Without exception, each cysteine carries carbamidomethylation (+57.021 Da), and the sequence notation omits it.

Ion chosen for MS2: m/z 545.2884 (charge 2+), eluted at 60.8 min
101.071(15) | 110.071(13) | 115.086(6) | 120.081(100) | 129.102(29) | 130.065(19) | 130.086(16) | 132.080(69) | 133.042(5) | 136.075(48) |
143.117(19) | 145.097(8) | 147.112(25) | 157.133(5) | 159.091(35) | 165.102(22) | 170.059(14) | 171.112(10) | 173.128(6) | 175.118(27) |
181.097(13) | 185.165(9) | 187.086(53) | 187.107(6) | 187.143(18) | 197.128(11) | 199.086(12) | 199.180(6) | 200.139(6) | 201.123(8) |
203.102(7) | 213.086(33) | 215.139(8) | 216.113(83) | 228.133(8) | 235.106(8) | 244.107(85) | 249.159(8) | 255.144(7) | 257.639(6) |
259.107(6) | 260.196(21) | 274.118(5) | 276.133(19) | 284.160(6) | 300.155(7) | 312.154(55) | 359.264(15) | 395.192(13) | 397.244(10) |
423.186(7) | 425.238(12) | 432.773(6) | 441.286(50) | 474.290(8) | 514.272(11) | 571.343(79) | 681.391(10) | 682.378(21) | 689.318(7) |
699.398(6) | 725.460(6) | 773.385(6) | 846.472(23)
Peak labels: {"147.112": "y1 +K", "260.196": "y2 +L", "359.264": "y3 +V", "474.290": "y4 +D", "571.343": "y5 +P", "699.398": "y6 +Q", "846.472": "y7 +F", "244.107": "b2 +GW", "129.102": "y1-H2O", "130.086": "y1-NH3", "681.391": "y6-H2O", "682.378": "y6-NH3", "216.113": "a2", "213.086": "int. PD", "276.133": "int. FQ", "312.154": "int. PDV", "425.238": "int. PDVL", "101.071": "imm. Q", "120.081": "imm. F", "159.091": "imm. W"}
Top hit: GWFQPDVLK
Conf.: 99%
PTMs: none | Mass error: -3.0 ppm | Backbone bonds with an ion: 7 of 8 | Protein match: BPI fold-containing family B member 1 (BPIFB1, Q8TDL5) | Protein positions: 415-423 | Residues whose order the peaks leave open: G1-W2

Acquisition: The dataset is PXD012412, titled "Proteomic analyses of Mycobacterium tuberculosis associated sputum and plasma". The study covers Mycobacterium tuberculosis and Homo sapiens. Experimental condition: extract: FASP tryptic digest. Proteins were subjected to digestion with trypsin. Instrument = Q Exactive; fragmentation = HCD.